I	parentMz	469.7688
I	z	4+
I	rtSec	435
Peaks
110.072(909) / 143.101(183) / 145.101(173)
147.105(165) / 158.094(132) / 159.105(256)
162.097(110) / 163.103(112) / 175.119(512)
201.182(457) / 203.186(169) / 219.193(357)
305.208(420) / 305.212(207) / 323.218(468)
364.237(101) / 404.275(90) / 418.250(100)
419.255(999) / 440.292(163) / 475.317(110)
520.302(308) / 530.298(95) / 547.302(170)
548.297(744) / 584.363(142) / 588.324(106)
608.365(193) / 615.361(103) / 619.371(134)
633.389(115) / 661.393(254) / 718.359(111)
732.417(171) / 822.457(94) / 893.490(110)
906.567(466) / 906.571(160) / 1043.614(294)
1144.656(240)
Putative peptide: (+304.21)-QDIALAM(+15.99)VNLRRR
Certainty: probable
Modified residues: an iTRAQ 8-plex tag on the N-terminus and oxidation on M7
Elemental formula: C72[13C]7H142N27[15N]O22S
Precursor error: -16.9 ppm
Bonds covered: 4 of 12
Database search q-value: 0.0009
Measured neutral mass: 1875.046 Da
Order not fixed by the main ion series: Q1-D2, L5-R12
Fragment ions:
ion	m/z
y1-NH3	158.094
y1	175.119
tag ion	305.212
a2	520.302
b2-H2O	530.298
b2	548.297
y10 2+	608.365
a3	633.389
b3	661.393
b4	732.417
y9	1144.656

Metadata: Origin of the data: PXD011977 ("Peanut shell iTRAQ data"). The biological source of the sample is Arachis hypogaea. Digestion: trypsin. The spectra were recorded on TripleTOF 5600.